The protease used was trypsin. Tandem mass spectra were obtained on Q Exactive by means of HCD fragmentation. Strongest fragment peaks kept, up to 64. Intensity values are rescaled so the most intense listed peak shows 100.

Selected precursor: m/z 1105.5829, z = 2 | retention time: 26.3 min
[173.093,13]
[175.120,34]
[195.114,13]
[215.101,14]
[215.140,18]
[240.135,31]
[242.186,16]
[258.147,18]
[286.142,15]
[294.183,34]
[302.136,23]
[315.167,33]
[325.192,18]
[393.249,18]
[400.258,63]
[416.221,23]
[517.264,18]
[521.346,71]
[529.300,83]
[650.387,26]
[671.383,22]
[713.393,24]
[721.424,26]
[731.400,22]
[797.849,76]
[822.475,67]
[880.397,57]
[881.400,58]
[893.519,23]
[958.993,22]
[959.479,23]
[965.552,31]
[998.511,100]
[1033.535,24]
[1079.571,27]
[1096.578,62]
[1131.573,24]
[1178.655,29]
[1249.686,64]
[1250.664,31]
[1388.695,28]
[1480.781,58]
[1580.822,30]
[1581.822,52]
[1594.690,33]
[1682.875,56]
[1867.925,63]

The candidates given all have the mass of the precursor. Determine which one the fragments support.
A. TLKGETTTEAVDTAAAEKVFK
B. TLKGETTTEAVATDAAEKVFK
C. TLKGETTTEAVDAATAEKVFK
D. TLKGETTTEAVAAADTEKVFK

C. The matched b and y ions number 17 for A, 17 for B, 20 for C and 16 for D.

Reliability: 99%
Peak identities: [(173.093, "internal-AT"), (215.140, "b_2"), (240.135, "internal-EK-18"), (242.186, "internal-LK"), (258.147, "internal-EK"), (286.142, "internal-AVD"), (294.183, "y_2"), (302.136, "internal-TEA"), (315.167, "internal-KGE"), (393.249, "y_3"), (400.258, "b_4"), (521.346, "y_4"), (529.300, "b_5"), (650.387, "y_5"), (713.393, "b_7-18"), (721.424, "y_6"), (731.400, "b_7"), (822.475, "y_7"), (893.519, "y_8"), (958.993, "b_19^2"), (998.511, "y_19^2"), (1079.571, "y_10"), (1096.578, "prec-18^2"), (1131.573, "b_11"), (1178.655, "y_11"), (1249.686, "y_12"), (1388.695, "b_14"), (1580.822, "y_15"), (1581.822, "y_15+i"), (1867.925, "y_18")]